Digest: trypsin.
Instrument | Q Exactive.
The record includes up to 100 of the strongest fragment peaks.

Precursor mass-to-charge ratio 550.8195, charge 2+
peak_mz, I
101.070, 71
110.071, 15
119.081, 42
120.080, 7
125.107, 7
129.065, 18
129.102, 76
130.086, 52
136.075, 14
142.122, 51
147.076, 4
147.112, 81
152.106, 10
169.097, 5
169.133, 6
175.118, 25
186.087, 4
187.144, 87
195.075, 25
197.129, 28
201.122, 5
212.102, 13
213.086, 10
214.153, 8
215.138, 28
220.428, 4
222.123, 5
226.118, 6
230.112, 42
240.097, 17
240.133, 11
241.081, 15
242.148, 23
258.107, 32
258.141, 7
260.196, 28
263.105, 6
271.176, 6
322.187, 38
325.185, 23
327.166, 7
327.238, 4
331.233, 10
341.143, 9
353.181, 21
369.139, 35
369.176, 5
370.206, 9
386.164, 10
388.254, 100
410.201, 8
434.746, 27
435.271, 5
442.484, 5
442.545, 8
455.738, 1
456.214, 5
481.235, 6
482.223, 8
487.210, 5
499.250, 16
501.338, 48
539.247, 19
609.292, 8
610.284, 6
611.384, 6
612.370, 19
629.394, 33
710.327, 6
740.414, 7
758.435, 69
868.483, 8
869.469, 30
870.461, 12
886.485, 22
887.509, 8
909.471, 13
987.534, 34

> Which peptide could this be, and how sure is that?
- ITQEQIGAIK	99%

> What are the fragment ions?
101.070 → imm Q
129.065 → internal GA
129.102 → y1-H2O+
130.086 → y1-NH3+
147.112 → y1+
187.144 → a2+
197.129 → b2-H2O+
212.102 → internal TQ-H2O
214.153 → internal QI-CO
215.138 → b2+
230.112 → internal TQ
240.097 → internal QE-H2O
242.148 → internal QI
258.107 → internal QE
260.196 → y2+
325.185 → b3-H2O+
331.233 → y3+
370.206 → internal QIGA
386.164 → internal QEQ
388.254 → y4+
434.746 → y8-H2O++
487.210 → internal TQEQ
499.250 → internal QEQI
501.338 → y5+
612.370 → y6-NH3+
629.394 → y6+
758.435 → y7+
868.483 → y8-H2O+
869.469 → y8-NH3+
987.534 → y9+

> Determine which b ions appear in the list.
b2.

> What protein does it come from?
ABC3 transporter permease protein domain-containing protein (HMPREF9195_02237, A0AA87NPZ9, Treponema medium), residues 72 to 81.

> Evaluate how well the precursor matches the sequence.
The mass error is +0.7 ppm, as the calculated m/z is 550.8191.